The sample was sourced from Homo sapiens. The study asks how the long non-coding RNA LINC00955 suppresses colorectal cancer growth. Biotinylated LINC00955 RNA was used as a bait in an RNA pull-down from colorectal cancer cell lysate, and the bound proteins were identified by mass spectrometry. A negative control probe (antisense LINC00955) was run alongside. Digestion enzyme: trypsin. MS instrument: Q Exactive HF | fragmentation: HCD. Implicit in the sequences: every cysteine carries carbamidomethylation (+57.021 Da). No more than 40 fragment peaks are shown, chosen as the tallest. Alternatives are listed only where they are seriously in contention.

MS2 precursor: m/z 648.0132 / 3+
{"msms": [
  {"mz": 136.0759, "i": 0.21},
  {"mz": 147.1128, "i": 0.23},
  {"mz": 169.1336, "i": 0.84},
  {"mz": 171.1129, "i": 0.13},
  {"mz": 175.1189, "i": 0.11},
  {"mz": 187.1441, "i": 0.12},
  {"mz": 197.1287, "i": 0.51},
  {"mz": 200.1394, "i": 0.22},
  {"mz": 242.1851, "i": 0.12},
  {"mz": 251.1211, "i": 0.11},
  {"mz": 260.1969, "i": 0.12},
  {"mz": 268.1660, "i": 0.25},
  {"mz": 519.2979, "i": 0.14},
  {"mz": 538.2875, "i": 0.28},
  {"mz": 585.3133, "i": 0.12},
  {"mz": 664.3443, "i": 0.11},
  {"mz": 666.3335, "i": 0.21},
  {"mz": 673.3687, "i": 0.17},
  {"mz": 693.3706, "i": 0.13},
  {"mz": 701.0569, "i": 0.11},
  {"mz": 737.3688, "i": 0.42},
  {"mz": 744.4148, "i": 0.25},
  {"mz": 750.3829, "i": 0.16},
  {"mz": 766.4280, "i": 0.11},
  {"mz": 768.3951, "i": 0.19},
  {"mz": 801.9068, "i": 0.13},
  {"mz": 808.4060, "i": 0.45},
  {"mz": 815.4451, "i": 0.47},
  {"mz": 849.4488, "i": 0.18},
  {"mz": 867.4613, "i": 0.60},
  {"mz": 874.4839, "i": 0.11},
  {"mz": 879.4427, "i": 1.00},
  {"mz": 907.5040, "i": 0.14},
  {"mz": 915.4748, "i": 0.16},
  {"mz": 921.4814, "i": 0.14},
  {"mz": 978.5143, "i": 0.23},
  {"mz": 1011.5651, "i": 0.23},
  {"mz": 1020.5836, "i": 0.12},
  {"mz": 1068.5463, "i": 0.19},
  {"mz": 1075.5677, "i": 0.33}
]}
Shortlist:
#1 LKYFDTVPVAAAM[Oxidation]CVLK: confident, 99%
Formula: C89H144N20O24S2
Monoisotopic mass: 1941.0104 Da
Precursor error: +3.8 ppm
Intensity explained: 76%
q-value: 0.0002
Protein match: Splicing factor 3B subunit 3 (SF3B3, Q15393)
Species: Homo sapiens
Peak annotations: 879.44 y8; 169.13 internal-VP-CO; 867.46 b7; 197.13 internal-VP; 815.45 y8-CH4SO; 808.41 y7; 737.37 y6; 1075.57 y10; 538.29 y10++; 268.17 internal-PVA; 1011.57 y10-CH4SO; 147.11 y1; 978.51 y9; 136.08 immonium Y; 666.33 y5; 768.40 b6; 849.45 b7-H2O; 673.37 y6-CH4SO; 750.38 b6-H2O; 519.30 y4; 171.11 internal-VA; 260.20 y2; 242.19 b2